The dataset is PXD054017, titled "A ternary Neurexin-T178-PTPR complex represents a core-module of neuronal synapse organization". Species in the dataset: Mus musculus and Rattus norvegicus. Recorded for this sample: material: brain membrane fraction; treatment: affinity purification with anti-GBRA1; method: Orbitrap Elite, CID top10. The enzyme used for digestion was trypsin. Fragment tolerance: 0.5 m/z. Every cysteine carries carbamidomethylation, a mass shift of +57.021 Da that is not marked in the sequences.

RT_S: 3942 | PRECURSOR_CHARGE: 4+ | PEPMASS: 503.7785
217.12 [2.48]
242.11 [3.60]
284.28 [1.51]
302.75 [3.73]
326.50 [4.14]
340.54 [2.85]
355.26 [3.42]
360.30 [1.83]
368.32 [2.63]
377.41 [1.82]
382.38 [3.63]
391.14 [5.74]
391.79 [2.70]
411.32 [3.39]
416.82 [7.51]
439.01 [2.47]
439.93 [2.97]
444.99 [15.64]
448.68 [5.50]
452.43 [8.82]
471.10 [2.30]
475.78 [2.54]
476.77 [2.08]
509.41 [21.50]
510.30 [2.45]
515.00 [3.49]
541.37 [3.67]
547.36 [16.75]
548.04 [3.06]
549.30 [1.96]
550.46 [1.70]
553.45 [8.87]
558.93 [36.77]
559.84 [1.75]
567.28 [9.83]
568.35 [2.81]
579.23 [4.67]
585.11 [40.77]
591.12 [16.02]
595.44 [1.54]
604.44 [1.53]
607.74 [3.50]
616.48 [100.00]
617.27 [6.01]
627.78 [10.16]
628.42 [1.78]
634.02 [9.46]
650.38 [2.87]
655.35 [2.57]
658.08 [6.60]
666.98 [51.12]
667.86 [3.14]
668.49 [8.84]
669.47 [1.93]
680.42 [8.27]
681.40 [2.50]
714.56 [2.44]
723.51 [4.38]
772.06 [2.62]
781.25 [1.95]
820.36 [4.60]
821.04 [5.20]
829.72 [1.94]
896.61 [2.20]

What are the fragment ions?
y8^2+ 509.41
y9^2+ 558.93
y10^2+ 616.48
y11^2+ 666.98
y11^3+ 444.99
y12^2+ 723.51
y14^3+ 553.45
y16^3+ 634.02
b2 242.11
b3 355.26
b5 567.28
b6 680.42
b8 896.61
b4 or y7^2+ 452.43
b11^2+ or y15^3+ 591.12
b5 13C 568.35
b6 13C 681.40

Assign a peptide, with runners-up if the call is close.
IKIPDLTDVNAIDRWSR
Posterior probability: 99%

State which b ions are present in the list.
b2, b3, b5, b6 and b8.

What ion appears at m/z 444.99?
Peak at m/z 444.99, assigned y11^3+: the last 11 residues (TDVNAIDRWSR), charge 3+.

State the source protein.
Gamma-aminobutyric acid receptor subunit beta-3 (Gabrb3, P63080, Mus musculus), residues 437 to 453 (other genes whose proteins hold it: 1).